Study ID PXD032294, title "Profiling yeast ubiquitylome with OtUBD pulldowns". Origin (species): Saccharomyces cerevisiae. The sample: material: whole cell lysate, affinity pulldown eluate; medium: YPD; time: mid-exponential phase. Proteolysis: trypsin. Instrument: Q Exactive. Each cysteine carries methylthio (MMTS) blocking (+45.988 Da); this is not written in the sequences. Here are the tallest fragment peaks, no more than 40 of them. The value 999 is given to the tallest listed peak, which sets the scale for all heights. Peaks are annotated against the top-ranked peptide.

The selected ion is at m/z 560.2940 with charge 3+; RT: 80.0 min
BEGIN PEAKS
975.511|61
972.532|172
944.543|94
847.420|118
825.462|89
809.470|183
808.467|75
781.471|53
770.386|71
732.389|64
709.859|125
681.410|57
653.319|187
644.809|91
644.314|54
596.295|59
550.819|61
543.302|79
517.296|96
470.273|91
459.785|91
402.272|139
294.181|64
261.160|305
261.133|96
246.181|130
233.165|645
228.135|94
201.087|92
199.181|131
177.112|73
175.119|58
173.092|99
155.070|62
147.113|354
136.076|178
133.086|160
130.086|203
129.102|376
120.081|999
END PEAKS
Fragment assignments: {"immonium F": 120.081, "a2": 233.165, "y1-18": 129.102, "y1": 147.113, "b2": 261.160, "y1-17": 130.086, "y12(2+)": 653.319, "y4": 402.272, "y2": 246.181, "y13(2+)": 709.859, "y8": 847.420, "y5": 517.296, "int. IN": 228.135, "b4-18": 470.273, "y12-17(2+)": 644.809, "y7": 732.389, "y9": 975.511, "y11(2+)": 596.295, "y12-18(2+)": 644.314}
Candidate: FLINTDKDNTN[+0.9840]GVVK (confidence 98%)
Chemical formula: C73H119N19O26; Monoisotopic mass: 1677.8574 Da; Mass error: +1.7 ppm; Intensity explained: 67%; Backbone bonds with an ion: 10 of 14; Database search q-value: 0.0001; Taxon: Saccharomyces cerevisiae; Precursor neutral mass: 1677.860 Da; Residues whose order the peaks leave open: F1-L2, T5-D6, N9-T10, G12-V13